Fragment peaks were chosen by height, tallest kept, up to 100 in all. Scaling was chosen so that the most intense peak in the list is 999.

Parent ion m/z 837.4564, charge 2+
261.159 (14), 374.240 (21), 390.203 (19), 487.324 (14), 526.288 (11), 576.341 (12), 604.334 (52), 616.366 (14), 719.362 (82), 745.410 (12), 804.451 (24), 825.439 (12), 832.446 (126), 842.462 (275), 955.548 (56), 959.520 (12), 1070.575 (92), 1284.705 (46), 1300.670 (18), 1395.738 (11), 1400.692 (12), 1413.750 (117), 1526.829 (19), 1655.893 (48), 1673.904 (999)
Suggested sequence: FLEK[hydroxyisobutyryl]DIPEEILNK (prob. 0.90)
Modified residues: hydroxyisobutyrylation on K4
Formula: C77H124N16O25
Share of listed intensity explained: 96%
Bonds covered: 11 of 12
Taxon: Mus musculus
Observed mass: 1672.898 Da
Assigned peaks: 374.240 = y3; 487.324 = y4; 616.366 = y5; 745.410 = y6; 842.462 = y7; 955.548 = y8; 1070.575 = y9; 1284.705 = y10; 1526.829 = y12; 261.159 = b2; 390.203 = b3; 604.334 = b4; 719.362 = b5; 832.446 = b6; 1300.670 = b10; 1413.750 = b11; 825.439 = y7-17; 1395.738 = b11-18; 576.341 = a4; 804.451 = a6; 1673.904 = precursor

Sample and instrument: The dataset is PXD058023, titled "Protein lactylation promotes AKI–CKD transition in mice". Derived from Mus musculus. The sample: material: kidney. Digested with trypsin. Run on timsTOF Pro. Fragment m/z values are singly charged equivalents where a charge could be assigned, and as recorded otherwise.